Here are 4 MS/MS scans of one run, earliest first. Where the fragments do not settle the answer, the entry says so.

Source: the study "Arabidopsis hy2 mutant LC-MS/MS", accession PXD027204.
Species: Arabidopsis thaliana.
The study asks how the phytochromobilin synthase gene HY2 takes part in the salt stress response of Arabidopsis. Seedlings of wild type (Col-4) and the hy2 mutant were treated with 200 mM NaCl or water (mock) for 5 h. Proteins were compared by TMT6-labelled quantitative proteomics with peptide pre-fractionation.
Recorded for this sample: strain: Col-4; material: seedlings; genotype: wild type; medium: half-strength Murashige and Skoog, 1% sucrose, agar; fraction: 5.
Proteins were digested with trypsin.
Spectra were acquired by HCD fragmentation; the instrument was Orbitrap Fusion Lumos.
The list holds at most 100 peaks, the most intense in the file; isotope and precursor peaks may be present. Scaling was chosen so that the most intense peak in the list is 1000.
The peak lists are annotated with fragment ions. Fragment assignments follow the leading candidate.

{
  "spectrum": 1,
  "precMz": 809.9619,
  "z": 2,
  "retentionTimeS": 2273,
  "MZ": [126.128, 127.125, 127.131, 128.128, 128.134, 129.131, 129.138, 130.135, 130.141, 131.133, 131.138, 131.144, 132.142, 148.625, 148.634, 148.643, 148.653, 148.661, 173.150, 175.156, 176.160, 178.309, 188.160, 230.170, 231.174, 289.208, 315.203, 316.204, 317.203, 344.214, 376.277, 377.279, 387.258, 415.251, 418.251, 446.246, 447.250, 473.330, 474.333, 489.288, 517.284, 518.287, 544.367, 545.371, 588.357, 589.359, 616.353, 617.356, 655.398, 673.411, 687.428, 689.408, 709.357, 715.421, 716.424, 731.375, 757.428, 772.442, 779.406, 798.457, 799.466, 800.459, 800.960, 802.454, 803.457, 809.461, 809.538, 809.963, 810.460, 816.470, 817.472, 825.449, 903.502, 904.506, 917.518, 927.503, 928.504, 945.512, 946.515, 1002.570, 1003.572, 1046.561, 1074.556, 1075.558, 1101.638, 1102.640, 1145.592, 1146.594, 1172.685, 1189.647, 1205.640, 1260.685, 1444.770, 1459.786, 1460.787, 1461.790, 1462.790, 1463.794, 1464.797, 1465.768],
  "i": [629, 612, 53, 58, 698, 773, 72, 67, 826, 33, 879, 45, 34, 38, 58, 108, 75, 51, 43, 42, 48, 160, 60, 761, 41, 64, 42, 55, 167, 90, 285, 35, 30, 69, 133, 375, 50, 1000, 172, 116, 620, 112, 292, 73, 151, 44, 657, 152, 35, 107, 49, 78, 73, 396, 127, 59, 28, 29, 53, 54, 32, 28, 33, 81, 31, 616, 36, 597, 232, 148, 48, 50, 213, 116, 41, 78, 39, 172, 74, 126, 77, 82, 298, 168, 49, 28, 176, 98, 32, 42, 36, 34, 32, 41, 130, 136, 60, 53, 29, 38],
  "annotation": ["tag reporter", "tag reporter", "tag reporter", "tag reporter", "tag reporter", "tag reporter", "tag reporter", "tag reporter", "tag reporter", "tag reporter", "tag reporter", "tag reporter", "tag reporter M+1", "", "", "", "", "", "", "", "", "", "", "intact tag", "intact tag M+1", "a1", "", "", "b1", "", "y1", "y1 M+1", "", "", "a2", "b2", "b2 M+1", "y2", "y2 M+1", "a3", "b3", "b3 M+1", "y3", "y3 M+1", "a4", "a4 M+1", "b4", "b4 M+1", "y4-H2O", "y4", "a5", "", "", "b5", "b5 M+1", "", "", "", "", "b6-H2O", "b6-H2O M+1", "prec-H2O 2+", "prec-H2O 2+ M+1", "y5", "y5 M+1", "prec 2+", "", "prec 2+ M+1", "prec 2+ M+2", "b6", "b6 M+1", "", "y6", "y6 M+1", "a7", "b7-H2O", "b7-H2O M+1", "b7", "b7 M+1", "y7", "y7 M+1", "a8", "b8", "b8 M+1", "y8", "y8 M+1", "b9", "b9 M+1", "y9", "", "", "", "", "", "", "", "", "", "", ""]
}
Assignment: [TMT6plex]-SEAVVTEEAPK[TMT6plex] isolated at M+1
Est. probability: 99%
Cleavages seen: 10 of 10

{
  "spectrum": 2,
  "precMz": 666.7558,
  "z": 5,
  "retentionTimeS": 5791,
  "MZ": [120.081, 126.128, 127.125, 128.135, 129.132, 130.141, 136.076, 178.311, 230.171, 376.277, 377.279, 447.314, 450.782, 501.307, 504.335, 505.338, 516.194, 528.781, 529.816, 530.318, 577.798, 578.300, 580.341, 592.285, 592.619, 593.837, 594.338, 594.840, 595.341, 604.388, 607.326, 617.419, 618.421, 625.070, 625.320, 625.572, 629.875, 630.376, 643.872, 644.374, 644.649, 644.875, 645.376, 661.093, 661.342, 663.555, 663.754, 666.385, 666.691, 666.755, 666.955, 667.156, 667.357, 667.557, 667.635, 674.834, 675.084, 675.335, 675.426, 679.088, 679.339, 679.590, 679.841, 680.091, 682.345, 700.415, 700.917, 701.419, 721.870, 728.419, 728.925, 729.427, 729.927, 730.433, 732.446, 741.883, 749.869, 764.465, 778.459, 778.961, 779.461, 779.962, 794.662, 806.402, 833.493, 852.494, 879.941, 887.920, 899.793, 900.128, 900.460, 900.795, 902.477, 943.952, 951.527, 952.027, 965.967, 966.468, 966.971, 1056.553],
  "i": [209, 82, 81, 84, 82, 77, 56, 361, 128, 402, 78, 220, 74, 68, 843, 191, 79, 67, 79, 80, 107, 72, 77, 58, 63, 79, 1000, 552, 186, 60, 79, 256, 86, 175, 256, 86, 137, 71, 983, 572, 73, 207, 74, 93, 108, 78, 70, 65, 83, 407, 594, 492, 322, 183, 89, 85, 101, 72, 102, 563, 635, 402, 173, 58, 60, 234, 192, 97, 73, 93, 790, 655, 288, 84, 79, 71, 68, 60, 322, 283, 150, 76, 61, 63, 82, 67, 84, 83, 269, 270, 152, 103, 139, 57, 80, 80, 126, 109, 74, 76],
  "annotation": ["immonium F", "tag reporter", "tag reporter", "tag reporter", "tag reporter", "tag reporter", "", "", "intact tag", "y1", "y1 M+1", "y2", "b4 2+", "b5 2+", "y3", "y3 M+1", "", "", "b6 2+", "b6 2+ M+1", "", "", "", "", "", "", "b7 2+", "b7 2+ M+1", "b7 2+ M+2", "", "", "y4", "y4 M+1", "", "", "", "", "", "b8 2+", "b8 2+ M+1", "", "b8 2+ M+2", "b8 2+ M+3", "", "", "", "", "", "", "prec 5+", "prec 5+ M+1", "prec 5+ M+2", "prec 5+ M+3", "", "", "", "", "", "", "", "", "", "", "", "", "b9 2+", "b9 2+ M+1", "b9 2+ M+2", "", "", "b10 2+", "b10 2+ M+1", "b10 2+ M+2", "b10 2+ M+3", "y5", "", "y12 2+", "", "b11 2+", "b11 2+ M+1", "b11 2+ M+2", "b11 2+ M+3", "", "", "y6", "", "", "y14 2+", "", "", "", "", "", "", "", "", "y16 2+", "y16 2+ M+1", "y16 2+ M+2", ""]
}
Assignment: [TMT6plex]-SK[TMT6plex]PETGEVIGVFESLQPSDTDLGAK[TMT6plex] plus a calcium ion in place of two protons (+37.947 Da), site not determined
Est. probability: 90%

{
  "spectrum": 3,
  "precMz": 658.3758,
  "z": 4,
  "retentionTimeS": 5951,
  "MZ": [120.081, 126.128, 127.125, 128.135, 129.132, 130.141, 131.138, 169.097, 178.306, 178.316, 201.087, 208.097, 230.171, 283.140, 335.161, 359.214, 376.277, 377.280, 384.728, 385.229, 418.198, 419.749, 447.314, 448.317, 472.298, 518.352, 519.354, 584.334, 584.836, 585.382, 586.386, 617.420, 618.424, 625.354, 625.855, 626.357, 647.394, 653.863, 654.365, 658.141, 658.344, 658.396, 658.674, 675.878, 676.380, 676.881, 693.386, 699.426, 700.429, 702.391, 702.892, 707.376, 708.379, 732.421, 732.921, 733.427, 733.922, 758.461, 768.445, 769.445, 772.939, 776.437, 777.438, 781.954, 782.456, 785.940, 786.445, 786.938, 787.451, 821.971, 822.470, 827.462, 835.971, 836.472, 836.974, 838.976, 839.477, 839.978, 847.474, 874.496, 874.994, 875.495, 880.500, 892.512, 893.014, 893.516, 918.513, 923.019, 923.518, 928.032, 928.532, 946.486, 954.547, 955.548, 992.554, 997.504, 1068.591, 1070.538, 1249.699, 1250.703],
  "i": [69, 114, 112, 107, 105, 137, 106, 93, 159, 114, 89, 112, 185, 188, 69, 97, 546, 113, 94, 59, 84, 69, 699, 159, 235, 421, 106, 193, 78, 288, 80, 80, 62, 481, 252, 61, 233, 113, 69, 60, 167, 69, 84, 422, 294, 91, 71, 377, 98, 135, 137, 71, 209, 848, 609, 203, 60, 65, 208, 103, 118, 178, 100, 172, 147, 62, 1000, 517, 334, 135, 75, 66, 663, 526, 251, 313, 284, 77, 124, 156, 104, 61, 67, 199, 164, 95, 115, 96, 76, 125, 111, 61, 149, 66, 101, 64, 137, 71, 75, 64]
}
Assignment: no confident match

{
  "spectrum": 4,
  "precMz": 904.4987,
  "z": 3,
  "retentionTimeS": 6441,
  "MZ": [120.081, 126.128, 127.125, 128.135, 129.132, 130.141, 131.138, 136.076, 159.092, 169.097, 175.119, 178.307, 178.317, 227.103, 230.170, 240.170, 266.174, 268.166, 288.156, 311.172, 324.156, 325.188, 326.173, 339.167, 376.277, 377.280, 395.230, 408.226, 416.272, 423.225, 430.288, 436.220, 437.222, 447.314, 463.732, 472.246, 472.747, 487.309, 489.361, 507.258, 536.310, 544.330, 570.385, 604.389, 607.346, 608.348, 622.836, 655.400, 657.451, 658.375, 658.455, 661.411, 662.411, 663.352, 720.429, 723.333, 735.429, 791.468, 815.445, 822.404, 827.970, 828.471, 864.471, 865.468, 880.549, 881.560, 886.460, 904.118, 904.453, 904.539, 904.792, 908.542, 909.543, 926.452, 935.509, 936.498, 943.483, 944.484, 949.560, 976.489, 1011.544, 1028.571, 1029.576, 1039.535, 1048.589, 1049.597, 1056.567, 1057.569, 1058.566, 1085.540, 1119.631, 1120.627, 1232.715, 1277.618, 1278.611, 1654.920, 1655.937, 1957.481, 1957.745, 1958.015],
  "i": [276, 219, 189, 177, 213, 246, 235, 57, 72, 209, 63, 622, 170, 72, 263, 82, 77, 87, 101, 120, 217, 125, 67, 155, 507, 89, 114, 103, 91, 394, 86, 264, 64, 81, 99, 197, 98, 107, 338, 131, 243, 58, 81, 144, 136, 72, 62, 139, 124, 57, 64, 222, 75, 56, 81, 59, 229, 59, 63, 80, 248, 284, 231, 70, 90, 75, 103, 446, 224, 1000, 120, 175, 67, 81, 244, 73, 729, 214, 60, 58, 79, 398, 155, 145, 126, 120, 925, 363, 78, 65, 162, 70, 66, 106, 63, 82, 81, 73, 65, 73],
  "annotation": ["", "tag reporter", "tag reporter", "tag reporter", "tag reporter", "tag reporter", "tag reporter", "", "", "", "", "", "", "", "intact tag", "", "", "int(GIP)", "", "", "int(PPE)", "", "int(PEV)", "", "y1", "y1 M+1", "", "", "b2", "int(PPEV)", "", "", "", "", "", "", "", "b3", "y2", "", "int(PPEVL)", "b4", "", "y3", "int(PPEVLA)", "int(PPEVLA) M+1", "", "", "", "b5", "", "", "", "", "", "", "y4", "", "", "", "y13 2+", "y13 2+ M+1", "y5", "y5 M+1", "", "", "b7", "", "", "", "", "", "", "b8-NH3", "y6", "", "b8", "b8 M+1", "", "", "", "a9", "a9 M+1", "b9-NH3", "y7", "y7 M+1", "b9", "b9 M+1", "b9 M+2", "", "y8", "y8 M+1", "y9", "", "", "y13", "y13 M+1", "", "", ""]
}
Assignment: [TMT6plex]-SVAGNNNGIPPEVLALAEMDLK[TMT6plex] isolated at M+1
Est. probability: 99%
Cleavages seen: 16 of 21